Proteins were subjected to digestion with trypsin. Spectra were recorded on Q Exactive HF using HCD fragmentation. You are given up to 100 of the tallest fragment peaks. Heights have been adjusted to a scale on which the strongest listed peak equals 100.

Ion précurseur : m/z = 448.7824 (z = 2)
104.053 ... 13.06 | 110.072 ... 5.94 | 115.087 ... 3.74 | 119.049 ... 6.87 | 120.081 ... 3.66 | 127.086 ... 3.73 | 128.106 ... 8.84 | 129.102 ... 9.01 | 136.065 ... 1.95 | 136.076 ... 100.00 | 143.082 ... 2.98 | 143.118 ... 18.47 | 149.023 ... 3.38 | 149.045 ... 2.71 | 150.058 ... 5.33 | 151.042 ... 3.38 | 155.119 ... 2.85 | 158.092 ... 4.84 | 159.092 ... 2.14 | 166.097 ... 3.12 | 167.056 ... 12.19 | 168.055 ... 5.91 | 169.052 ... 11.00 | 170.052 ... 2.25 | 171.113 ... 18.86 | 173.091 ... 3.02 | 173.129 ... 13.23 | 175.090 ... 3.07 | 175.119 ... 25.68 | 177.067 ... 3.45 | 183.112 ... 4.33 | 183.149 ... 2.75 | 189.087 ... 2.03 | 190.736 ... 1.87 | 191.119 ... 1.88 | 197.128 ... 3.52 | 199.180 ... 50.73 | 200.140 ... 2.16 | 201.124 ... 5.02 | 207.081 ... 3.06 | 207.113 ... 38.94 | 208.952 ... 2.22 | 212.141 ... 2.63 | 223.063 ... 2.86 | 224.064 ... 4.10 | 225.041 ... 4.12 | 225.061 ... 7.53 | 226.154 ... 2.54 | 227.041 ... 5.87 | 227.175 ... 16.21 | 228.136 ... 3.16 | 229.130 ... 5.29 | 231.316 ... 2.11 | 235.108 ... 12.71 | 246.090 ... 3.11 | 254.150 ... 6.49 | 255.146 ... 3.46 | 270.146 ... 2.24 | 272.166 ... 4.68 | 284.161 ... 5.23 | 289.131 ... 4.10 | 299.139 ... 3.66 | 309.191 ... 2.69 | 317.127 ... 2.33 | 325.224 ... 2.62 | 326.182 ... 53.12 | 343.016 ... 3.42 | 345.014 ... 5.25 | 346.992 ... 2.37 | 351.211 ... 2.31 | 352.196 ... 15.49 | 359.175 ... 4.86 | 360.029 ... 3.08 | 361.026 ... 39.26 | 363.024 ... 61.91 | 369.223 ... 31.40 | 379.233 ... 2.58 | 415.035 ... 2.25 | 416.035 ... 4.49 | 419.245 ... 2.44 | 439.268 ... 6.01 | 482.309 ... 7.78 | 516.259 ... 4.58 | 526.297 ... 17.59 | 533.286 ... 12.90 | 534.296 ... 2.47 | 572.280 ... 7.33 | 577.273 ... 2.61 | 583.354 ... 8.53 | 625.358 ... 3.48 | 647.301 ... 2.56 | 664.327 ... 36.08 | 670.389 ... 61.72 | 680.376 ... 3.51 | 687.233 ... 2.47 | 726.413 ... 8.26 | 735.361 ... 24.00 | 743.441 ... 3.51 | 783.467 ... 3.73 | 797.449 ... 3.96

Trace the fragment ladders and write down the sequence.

From precursor m/z 448.7824 and charge 2+, the neutral mass comes to 895.550 Da.

y series from the C-terminal end, starting value H2O + H+ (19.018):
y1 175.119: +156.101 = R
y2 272.166: +97.047 = P
y3 369.223: +97.057 = P
y4 482.309: +113.086 = L/I
y5 583.354: +101.045 = T
y6 670.389: +87.035 = S
y7 783.467: +113.078 = L/I
Remainder from the last y ion to MH+: 113.09 = L/I

So the match is LLSTLPPR, and its mass works out to 895.549 Da. The steps do not tell L from I, so the letters chosen there are not shown by the ladders.

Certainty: very high, 99%
Annotated peaks:
* 670.389 = y6
* 199.180 = a2
* 369.223 = y3
* 175.119 = y1
* 227.175 = b2
* 352.196 = y3-NH3
* 583.354 = y5
* 482.309 = y4
* 158.092 = y1-NH3
* 272.166 = y2
* 783.467 = y7
* 255.146 = y2-NH3
* 351.211 = y3-H2O
Probable co-eluting peptide: YAMNLMR [z=2] - b2 235.108, y3 419.245, y4 533.286, y5 664.327, y6 735.361